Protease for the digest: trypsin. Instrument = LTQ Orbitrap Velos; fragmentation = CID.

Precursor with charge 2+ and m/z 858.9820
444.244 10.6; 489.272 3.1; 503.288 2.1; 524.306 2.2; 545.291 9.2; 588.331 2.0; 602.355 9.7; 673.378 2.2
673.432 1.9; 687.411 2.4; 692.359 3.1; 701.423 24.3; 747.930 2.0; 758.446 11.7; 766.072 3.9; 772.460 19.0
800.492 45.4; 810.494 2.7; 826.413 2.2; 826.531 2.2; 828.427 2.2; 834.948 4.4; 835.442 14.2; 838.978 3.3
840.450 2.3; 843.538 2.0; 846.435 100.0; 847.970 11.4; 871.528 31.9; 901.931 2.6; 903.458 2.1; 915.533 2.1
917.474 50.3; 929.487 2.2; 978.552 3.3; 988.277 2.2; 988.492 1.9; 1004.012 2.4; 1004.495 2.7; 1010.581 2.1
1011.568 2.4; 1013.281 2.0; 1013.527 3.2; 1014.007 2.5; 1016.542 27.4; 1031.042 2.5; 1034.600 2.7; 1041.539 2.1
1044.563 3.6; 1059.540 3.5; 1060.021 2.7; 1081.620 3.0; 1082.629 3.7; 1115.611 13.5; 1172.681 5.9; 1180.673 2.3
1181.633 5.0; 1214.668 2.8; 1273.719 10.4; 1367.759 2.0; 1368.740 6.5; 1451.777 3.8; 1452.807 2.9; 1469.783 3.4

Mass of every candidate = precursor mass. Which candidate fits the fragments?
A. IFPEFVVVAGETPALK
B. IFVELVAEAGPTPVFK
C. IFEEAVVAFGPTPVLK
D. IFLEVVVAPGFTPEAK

D: IFLEVVVAPGFTPEAK.

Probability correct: 99%
Annotated peaks: 444.24 y4, 545.29 y5, 692.36 y6, 846.44 y8, 917.47 y9, 1016.54 y10, 1115.61 y11, 1214.67 y12, 503.29 b4, 602.36 b5, 701.42 b6, 800.49 b7, 871.53 b8, 1172.68 b11, 1273.72 b12, 828.43 y8-H2O, 673.43 a6, 843.54 a8, 489.27 int. FLEV